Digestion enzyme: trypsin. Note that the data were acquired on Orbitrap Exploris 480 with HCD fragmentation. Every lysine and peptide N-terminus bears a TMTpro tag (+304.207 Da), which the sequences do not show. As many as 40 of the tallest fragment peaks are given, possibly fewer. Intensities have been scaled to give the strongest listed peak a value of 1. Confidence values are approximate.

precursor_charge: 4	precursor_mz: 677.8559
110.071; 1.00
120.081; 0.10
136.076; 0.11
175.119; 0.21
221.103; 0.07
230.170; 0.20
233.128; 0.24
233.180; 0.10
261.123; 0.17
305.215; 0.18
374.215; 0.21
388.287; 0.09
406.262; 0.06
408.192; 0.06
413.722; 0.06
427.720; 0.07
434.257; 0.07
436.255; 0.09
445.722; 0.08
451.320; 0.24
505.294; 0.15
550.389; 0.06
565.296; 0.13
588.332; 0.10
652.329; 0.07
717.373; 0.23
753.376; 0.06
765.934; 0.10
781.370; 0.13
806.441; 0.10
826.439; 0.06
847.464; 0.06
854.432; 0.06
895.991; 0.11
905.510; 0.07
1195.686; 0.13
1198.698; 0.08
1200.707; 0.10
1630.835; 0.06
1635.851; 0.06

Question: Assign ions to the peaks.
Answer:
m/z 175.12: y1 +R
m/z 374.22: y3 +QA
m/z 765.93: y10++
m/z 847.46: y11++ +Y
m/z 895.99: y12++ +P
m/z 434.26: b1 +E
m/z 505.29: b2 +A
m/z 652.33: b3 +M(+15.99)
m/z 781.37: b4 +E
m/z 588.33: b3-CH4SO
m/z 717.37: b4-CH4SO
m/z 854.43: b5-CH4SO
m/z 406.26: a1
m/z 753.38: a4
m/z 233.13: internal-PY-CO
m/z 261.12: internal-PY
m/z 408.19: internal-PYF
m/z 110.07: imm H
m/z 120.08: imm F
m/z 136.08: imm Y
m/z 305.22: whole tag

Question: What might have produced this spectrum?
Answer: EAM(+15.99)EHPYFYTVVKDQAR
Confidence in the match: 99%

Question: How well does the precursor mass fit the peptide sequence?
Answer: Expected m/z 677.8554; deviation +0.7 ppm.